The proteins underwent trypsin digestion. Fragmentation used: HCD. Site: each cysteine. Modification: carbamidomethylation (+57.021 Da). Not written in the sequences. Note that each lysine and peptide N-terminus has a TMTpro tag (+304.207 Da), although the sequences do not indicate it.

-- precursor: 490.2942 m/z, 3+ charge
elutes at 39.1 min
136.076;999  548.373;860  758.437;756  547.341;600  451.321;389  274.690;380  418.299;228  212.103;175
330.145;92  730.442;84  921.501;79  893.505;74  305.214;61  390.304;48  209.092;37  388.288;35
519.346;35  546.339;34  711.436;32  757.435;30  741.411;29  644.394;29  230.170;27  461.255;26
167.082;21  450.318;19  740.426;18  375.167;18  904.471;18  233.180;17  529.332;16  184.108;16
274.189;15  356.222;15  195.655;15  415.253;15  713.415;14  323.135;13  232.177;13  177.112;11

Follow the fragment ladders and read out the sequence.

In neutral form, the 3+ precursor at m/z 490.2942 has a mass of 1467.861 Da.

Reading the y ions from the C-terminus, with water plus a proton (19.018) as the start:
y1 451.321: +432.303 = K(+304.21)
y2 548.373: +97.052 = P
y3 711.436: +163.063 = Y
Last y ion to MH+: 757.43 = a stretch that the mass alone does not identify

From a start of one proton (1.007), the b ions read from the N-terminal end:
b1 418.299: +417.292 = L/I with the terminal +304.21
b2 547.341: +129.042 = E
b3 644.394: +97.053 = P
b4 758.437: +114.043 = N
b5 921.501: +163.064 = Y
Last b ion to MH+ minus water: 529.36 = a gap, perhaps K(+304.21) + P

The peptide assignment is IEPNYPK, for which the calculated mass is 1467.858 Da. These steps cannot tell L from I.

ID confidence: confident
Fragment annotation:
immonium Y	136.076
internal PN-CO	184.108
internal PN	212.103
y2++	274.690
tag ion	305.214
y3++	356.222
internal PNY	375.167
a1	390.304
b1	418.299
y1	451.321
a2	519.346
b2-H2O	529.332
b2	547.341
y2	548.373
b3	644.394
y3	711.436
a4	730.442
b4-H2O	740.426
b4-NH3	741.411
b4	758.437
a5	893.505
b5-NH3	904.471
b5	921.501